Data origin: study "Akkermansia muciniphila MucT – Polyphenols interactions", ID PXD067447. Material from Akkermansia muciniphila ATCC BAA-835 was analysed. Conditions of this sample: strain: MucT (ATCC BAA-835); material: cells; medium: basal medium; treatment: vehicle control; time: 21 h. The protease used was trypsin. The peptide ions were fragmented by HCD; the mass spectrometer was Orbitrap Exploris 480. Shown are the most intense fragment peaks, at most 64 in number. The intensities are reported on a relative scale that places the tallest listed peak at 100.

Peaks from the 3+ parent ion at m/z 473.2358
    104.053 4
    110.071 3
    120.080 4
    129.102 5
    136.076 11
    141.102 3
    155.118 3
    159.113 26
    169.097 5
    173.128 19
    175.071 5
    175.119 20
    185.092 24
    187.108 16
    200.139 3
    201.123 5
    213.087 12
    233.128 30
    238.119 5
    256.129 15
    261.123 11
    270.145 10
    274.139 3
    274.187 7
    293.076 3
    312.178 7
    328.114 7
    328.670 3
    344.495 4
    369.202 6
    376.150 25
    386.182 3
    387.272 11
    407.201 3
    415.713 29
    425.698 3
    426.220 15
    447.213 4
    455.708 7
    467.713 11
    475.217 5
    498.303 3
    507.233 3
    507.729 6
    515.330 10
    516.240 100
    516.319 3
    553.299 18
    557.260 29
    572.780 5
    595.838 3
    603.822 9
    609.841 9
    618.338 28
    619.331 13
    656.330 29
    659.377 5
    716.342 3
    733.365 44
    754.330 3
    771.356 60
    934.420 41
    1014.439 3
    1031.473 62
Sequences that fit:
* VSSLPYDVMNHR (99%)
Modifications: none
Elemental formula: C61H96N18O19S
Precursor mass error: +2.5 ppm
Bonds covered: 10 of 11
Protein: DUF1015 domain-containing protein (Amuc_0704, B2UQ06)
Residues: 20-31
Organism: Akkermansia muciniphila
Stretches of unproven order: V1-S2
Peak identities: 175.119: y1 +R; 312.178: y2 +H; 426.220: y3 +N; 557.260: y4 +M; 656.330: y5 +V; 328.670: y5(2+); 771.356: y6 +D; 386.182: y6(2+); 934.420: y7 +Y; 467.713: y7(2+); 1031.473: y8 +P; 516.240: y8(2+); 572.780: y9(2+) +L; 187.108: b2 +VS; 274.139: b3 +S; 754.330: y6-17; 1014.439: y8-17; 507.233: y8-18(2+); 507.729: y8-17(2+); 169.097: b2-18; 256.129: b3-18; 159.113: a2; 173.128: internal SL-28; 175.071: internal SS; 201.123: internal SL; 233.128: internal PY-28; 261.123: internal PY; 376.150: internal PYD; 475.217: internal PYDV; 104.053: imm(M); 110.071: imm(H); 136.076: imm(Y)